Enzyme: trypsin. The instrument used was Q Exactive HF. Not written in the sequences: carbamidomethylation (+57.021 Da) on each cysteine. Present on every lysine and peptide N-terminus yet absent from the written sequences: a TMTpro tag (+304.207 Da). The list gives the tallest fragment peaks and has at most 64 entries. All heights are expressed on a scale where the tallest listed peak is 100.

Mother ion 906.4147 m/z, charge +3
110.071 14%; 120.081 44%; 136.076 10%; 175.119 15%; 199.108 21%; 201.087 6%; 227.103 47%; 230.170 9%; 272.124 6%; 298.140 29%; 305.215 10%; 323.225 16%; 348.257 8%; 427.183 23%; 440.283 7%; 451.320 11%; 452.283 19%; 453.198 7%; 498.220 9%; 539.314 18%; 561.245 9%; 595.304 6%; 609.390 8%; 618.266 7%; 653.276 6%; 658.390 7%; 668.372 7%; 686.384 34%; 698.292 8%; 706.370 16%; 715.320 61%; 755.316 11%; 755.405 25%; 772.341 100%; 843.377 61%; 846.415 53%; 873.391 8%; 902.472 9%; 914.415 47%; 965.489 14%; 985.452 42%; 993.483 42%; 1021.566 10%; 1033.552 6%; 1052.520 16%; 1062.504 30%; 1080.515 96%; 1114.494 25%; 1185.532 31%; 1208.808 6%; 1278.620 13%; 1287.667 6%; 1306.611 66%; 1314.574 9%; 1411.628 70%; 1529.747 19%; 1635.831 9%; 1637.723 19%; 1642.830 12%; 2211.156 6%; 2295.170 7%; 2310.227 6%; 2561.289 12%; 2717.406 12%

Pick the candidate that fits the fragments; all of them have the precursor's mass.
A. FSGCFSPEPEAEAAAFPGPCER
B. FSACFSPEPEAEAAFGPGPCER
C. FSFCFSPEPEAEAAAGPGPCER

Candidate C. The b and y ions that match come to 6 for A, 7 for B and 20 for C.

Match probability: 0.99
Fragment annotation: [(120.081, "imm(F)"), (175.119, "y1"), (199.108, "internal PE-CO"), (201.087, "internal EA"), (227.103, "internal PE"), (272.124, "y4-H2O 2+"), (298.140, "internal PEA"), (305.215, "cleaved tag"), (427.183, "internal EPEA"), (452.283, "b1"), (453.198, "internal PEPE"), (498.220, "internal PEAEA"), (539.314, "b2"), (561.245, "y4"), (618.266, "y5"), (653.276, "internal PEPEAE"), (658.390, "a3"), (668.372, "b3-H2O"), (686.384, "b3"), (698.292, "y6-NH3"), (715.320, "y6"), (755.316, "y7-NH3"), (772.341, "y7"), (843.377, "y8"), (846.415, "b4"), (914.415, "y9"), (965.489, "a5"), (985.452, "y10"), (993.483, "b5"), (1052.520, "a6"), (1062.504, "b6-H2O"), (1080.515, "b6"), (1114.494, "y11"), (1185.532, "y12"), (1278.620, "a8"), (1306.611, "b8"), (1314.574, "y13"), (1411.628, "y14"), (1637.723, "y16")]